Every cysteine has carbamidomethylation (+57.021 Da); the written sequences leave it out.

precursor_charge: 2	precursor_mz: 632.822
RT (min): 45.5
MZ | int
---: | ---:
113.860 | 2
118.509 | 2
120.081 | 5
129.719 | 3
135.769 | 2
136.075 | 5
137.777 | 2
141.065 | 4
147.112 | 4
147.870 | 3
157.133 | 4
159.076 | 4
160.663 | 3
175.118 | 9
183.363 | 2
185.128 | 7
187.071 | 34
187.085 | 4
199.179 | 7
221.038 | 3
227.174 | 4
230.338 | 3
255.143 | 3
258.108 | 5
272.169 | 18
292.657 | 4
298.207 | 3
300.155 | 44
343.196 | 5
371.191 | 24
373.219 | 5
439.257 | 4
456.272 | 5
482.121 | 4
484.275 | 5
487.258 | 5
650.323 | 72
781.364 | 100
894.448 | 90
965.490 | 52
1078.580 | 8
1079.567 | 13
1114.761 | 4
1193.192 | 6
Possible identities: {"GELALMYNTPR": "99%"}
PTMs: none
Calculated mass: 1263.6282 Da
Intensity explained: 83%
Bonds covered: 9 of 10
Ion assignments: 781.364 y6 | 894.448 y7 | 650.323 y5 | 965.490 y8 | 300.155 b3 | 187.071 b2 | 371.191 b4 | 272.169 y2 | 175.118 y1 | 1078.580 y9 | 185.128 internal-LA | 487.258 y4 | 136.075 imm Y | 484.275 b5 | 343.196 a4 | 373.219 y3 | 159.076 a2 | 157.133 internal-LA-CO | 255.143 y2-NH3

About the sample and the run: Taxon: Homo sapiens. Fragmentation | HCD.